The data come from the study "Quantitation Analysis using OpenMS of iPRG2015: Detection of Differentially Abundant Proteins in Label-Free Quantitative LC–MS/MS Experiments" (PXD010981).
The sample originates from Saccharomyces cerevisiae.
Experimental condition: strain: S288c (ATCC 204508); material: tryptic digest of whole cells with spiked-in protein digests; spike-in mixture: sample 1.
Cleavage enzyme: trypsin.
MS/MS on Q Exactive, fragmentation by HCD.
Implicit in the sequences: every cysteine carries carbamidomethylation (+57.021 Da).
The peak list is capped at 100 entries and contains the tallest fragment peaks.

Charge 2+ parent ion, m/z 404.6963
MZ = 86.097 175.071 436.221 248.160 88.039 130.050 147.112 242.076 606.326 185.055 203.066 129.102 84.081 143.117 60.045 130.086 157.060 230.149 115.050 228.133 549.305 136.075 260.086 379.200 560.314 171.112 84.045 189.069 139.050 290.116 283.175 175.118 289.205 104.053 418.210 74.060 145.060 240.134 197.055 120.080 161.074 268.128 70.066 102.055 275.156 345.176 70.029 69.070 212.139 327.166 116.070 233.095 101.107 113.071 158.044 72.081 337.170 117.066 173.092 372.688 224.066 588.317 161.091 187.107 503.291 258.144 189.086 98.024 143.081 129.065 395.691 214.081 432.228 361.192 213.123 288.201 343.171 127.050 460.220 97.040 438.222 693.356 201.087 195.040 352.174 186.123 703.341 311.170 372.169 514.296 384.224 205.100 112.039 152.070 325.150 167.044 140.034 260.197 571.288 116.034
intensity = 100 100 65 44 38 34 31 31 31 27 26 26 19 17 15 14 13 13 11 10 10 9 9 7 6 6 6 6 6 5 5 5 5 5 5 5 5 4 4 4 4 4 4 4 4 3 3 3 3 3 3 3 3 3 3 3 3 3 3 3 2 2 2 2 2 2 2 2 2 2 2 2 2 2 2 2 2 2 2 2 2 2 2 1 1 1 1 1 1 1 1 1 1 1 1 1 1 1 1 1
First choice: DSGIGMTK (confidence 0.99)
Modifications: none
Explained intensity: 77%
Bonds covered: 7 of 7
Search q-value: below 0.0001
Labelled peaks:
  60.05 S immonium
  74.06 T immonium
  84.08 K-NH3 immonium
  86.10 L/I immonium
  88.04 a1
  101.11 K immonium
  104.05 M immonium
  117.07 int. SG-CO
  127.05 int. SG-H2O
  129.10 y1-H2O
  130.09 y1-NH3
  143.12 int. GI-CO
  145.06 int. SG
  147.11 y1
  161.07 int. GM-CO
  171.11 int. GI
  175.07 a2
  185.06 b2-H2O
  189.07 int. GM
  203.07 b2
  205.10 int. MT-CO
  228.13 int. GIG
  230.15 y2-H2O
  233.10 int. MT
  240.13 int. SGI-H2O
  242.08 b3-H2O
  248.16 y2
  258.14 int. SGI
  260.09 b3
  275.16 y5(2+)
  290.12 int. GMT
  361.19 y3-H2O
  379.20 y3
  395.69 precursor-H2O(2+)
  418.21 y4-H2O
  436.22 y4
  549.31 y5
  588.32 y6-H2O
  606.33 y6
  693.36 y7